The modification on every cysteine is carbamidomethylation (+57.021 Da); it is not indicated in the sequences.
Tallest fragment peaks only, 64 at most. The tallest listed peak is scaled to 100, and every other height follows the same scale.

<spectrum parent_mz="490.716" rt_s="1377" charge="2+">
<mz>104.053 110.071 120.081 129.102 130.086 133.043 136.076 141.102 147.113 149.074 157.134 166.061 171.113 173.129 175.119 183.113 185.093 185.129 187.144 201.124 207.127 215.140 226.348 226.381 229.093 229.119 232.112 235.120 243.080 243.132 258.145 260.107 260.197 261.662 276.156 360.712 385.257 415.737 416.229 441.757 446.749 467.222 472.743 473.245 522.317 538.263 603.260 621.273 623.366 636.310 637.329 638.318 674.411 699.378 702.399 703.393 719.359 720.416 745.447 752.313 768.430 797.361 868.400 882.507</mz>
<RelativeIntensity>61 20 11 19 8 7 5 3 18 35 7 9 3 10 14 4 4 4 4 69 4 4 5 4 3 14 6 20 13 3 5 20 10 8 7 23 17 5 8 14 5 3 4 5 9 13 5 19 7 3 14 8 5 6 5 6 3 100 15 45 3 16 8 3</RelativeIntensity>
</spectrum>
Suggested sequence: DLMESEEK, 0.90
PTMs: none | Chemical formula: C39H65N9O18S | Bonds covered: 4 of 7 | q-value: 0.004 | Species: Homo sapiens | Order taken from the database: D1-L2, E4-E6
Peaks accounted for: 104.053 [immonium M]; 129.102 [y(1)-H2O]; 130.086 [y(1)-NH3]; 147.113 [y(1)]; 201.124 [a(2)]; 229.119 [b(2)]; 258.145 [y(2)-H2O]; 276.156 [y(2)]; 603.260 [y(5)-H2O]; 621.273 [y(5)]; 752.313 [y(6)]

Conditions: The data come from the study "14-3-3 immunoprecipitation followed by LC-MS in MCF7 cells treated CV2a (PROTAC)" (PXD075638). Derived from Homo sapiens. Sample conditions: strain: MCF7; material: cells; extract: pan-14-3-3 immunoprecipitation. Digestion protease: trypsin. Mass spectrometer Orbitrap Exploris 480, fragmentation HCD.